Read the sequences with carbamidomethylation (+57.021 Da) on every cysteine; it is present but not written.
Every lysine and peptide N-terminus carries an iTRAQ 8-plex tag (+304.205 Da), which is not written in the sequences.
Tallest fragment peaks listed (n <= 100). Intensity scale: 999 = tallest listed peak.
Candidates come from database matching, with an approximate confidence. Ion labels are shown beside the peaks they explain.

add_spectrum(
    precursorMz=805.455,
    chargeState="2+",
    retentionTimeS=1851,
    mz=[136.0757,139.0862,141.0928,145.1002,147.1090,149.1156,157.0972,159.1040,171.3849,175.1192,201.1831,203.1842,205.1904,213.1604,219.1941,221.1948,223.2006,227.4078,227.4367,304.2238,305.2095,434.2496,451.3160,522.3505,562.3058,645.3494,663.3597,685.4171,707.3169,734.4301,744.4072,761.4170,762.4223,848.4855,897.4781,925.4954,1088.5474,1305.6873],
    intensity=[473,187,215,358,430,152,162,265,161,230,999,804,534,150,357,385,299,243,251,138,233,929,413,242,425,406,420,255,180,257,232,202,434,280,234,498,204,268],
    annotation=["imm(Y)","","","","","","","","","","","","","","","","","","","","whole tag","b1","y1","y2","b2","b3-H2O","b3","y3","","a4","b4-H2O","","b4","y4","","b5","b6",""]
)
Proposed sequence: EQTVYYAK
How sure: 99%
Competing matches: none close
Formula: C60[13C]14H116N16[15N]2O21
Intensity explained: 44%
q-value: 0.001
Measured neutral mass: 1608.895 Da
Order taken from the database: none

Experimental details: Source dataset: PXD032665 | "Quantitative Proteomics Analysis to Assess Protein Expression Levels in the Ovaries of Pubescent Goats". In terms of species, the sample is from Capra hircus. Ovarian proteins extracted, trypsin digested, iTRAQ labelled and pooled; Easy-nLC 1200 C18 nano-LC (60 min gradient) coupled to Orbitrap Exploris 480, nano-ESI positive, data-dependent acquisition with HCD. Conditions of this sample: strain: Anhui white goat; material: ovary; itraq mix: prepubertal and pubertal ovaries. Proteins were proteolysed with trypsin.